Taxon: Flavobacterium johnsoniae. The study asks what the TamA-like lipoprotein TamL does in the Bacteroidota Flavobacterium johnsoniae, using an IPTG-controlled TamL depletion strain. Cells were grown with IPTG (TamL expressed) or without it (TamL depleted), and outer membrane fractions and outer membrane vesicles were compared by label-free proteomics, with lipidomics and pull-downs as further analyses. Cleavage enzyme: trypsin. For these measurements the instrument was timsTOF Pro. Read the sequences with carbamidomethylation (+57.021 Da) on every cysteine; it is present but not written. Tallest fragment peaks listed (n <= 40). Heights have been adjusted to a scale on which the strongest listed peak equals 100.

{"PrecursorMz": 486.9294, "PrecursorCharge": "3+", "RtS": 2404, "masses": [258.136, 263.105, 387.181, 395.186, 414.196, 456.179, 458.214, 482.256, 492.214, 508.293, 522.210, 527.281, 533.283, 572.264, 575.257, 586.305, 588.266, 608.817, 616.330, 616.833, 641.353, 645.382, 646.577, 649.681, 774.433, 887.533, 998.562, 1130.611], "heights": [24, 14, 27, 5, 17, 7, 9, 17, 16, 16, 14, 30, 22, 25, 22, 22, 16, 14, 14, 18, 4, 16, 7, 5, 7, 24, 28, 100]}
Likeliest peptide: NITDQIEKEQIK (0.99)
Mods: none | Formula: C62H107N17O23 | Calculated mass: 1457.7726 Da | Mass error: -4.2 ppm | Explained intensity: 46% | Bonds covered: 6 of 11 | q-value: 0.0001 | Measured neutral mass: 1457.766 Da | Order not fixed by the main ion series: N1-I2, K8-K12
Ions assigned: 645.382 (y5), 774.433 (y6 +E), 887.533 (y7 +I), 508.293 (y8^2 +Q), 1130.611 (y9 +D), 616.330 (y10^2 +T), 572.264 (b5), 998.562 (y8-NH3), 616.833 (y10^2 iso1)